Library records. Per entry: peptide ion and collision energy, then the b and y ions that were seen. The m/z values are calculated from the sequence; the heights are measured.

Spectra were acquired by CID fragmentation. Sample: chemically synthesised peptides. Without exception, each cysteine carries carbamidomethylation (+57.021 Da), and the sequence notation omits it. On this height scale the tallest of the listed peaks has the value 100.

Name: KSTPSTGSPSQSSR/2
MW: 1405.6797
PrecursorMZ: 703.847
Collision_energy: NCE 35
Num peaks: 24
262.151 2 y2
317.182 8 b3
349.183 3 y3
414.235 1 b4
465.730 3 b10²⁺
529.759 4 b11²⁺
545.760 42 y11²⁺
564.274 5 y5
573.275 4 b12²⁺
596.284 19 y12²⁺
639.800 6 y13²⁺
659.336 7 b7
661.326 34 y6
746.368 5 b8
748.358 13 y7
805.380 33 y8
843.421 5 b9
906.428 13 y9
993.460 10 y10
1058.511 3 b11
1090.512 100 y11
1191.560 13 y12
1232.575 8 b13
1278.592 28 y13

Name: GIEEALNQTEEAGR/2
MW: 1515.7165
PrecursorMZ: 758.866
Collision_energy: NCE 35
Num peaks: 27
232.140 10 y2
300.155 2 b3
303.178 14 y3
429.198 7 b4
432.220 30 y4
500.235 18 b5
509.252 2 y9²⁺
544.770 3 y10²⁺
561.263 27 y5
609.291 8 y11²⁺
613.319 41 b6
662.310 46 y6
673.813 19 y12²⁺
727.362 18 b7
730.355 7 y13²⁺
790.369 38 y7
855.421 19 b8
904.412 100 y8
956.468 11 b9
1017.496 45 y9
1085.511 15 b10
1088.533 27 y10
1214.554 13 b11
1217.576 10 y11
1285.591 21 b12
1342.612 5 b13
1346.618 1 y12

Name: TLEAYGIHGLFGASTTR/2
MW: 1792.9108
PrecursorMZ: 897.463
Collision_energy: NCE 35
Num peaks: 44
276.167 1 y2
344.182 1 b3
377.214 2 y3
415.219 3 b4
443.227 1 b8²⁺
455.243 1 y9²⁺
464.246 5 y4
471.738 1 b9²⁺
523.773 7 y10²⁺
528.280 1 b10²⁺
535.283 3 y5
578.282 1 b5
580.315 1 y11²⁺
592.305 16 y6
601.814 1 b11²⁺
608.825 5 y12²⁺
630.325 1 b12²⁺
635.304 4 b6
690.357 12 y13²⁺
709.359 1 b14²⁺
725.875 21 y14²⁺
739.373 24 y7
748.388 6 b7
790.397 17 y15²⁺
810.407 1 b16²⁺
846.939 2 y16²⁺
852.457 12 y8
885.446 19 b8
909.479 69 y9
942.468 7 b9
1046.538 100 y10
1055.552 15 b10
1159.622 14 y11
1202.620 13 b11
1216.643 47 y12
1259.642 4 b12
1330.679 7 b13
1379.707 15 y13
1417.711 2 b14
1450.744 5 y14
1518.759 1 b15
1579.786 3 y15
1619.806 1 b16
1692.870 1 y16

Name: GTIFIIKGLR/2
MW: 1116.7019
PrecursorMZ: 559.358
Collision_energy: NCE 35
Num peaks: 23
159.076 1 b2
175.119 17 y1
272.160 9 b3
288.203 26 y2
293.705 2 y5²⁺
345.224 48 y3
350.247 7 y6²⁺
387.250 6 b7²⁺
415.760 6 b8²⁺
419.229 17 b4
423.782 100 y7²⁺
472.302 11 b9²⁺
473.319 45 y4
480.324 30 y8²⁺
532.313 39 b5
586.404 70 y5
645.397 9 b6
699.488 52 y6
773.492 3 b7
830.513 9 b8
846.556 31 y7
943.598 13 b9
959.640 3 y8

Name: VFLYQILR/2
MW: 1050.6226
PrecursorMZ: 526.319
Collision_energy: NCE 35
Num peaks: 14
175.119 4 y1
247.144 45 b2
288.203 9 y2
346.708 1 y5²⁺
360.228 19 b3
401.287 9 y3
403.250 10 y6²⁺
476.784 5 y7²⁺
651.350 4 b5
692.409 51 y5
764.434 7 b6
805.493 100 y6
877.518 10 b7
952.561 4 y7

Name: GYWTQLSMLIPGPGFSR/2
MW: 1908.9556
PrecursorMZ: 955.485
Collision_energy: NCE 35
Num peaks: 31
407.171 1 b3
409.219 1 y3
415.730 1 y8²⁺
466.241 1 y4
472.272 1 y9²⁺
508.219 1 b4
563.294 1 y5
581.308 1 y11²⁺
620.315 2 y6
636.278 1 b5
717.368 100 y7
749.362 2 b6
752.403 1 y14²⁺
830.452 16 y8
836.394 2 b7
845.443 1 y15²⁺
943.536 4 y9
967.434 1 b8
1074.576 2 y10
1080.518 13 b9
1161.609 3 y11
1193.602 49 b10
1274.693 2 y12
1290.655 1 b11
1347.677 1 b12
1402.751 1 y13
1444.729 1 b13
1501.751 1 b14
1503.799 1 y14
1648.819 1 b15
1735.851 1 b16

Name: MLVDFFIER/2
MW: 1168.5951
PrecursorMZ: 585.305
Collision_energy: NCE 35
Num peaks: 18
175.119 2 y1
245.132 30 b2
304.162 8 y2
344.200 13 b3
356.195 1 y5²⁺
417.246 11 y3
459.227 11 b4
463.243 5 y7²⁺
519.785 6 y8²⁺
564.314 24 y4
606.296 8 b5
711.382 21 y5
753.364 8 b6
826.409 60 y6
866.448 5 b7
925.478 100 y7
995.491 4 b8
1038.562 9 y8

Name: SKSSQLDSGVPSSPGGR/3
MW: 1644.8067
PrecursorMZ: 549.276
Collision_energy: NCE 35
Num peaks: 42
175.119 1 y1
193.611 1 y4²⁺
216.134 4 b2
232.140 1 y2
237.127 1 y5²⁺
280.643 1 y6²⁺
289.162 1 y3
303.166 1 b3
316.174 1 b6²⁺
329.169 100 y7²⁺
378.704 1 y8²⁺
386.215 7 y4
390.198 1 b4
407.214 1 y9²⁺
417.204 1 b8²⁺
445.714 1 b9²⁺
450.730 1 y10²⁺
473.247 9 y5
495.249 80 b10²⁺
508.244 1 y11²⁺
518.257 2 b5
543.775 2 b11²⁺
560.279 6 y6
564.786 1 y12²⁺
587.291 2 b12²⁺
628.815 1 y13²⁺
630.807 6 b13²⁺
631.341 6 b6
657.331 84 y7
672.331 1 y14²⁺
707.844 1 b15²⁺
715.847 2 y15²⁺
736.355 1 b16²⁺
746.368 1 b7
756.400 1 y8
833.400 1 b8
890.421 2 b9
900.453 1 y10
989.490 41 b10
1015.480 1 y11
1173.575 1 b12
1260.607 1 b13

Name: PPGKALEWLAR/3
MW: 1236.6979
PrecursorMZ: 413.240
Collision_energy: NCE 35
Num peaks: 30
175.119 2 y1
180.124 1 y3²⁺
190.618 1 b4²⁺
195.113 1 b2
226.137 1 b5²⁺
246.156 7 y2
252.134 1 b3
273.163 2 y4²⁺
337.685 1 y5²⁺
347.200 3 b7²⁺
359.240 10 y3
380.229 2 b4
394.227 1 y6²⁺
429.745 1 y7²⁺
440.240 3 b8²⁺
451.266 1 b5
493.793 2 y8²⁺
496.782 1 b9²⁺
522.303 3 y9²⁺
532.300 1 b10²⁺
545.319 15 y4
564.350 1 b6
570.830 100 y10²⁺
674.362 5 y5
693.393 2 b7
787.446 2 y6
858.483 2 y7
879.472 1 b8
986.578 1 y8
1043.600 1 y9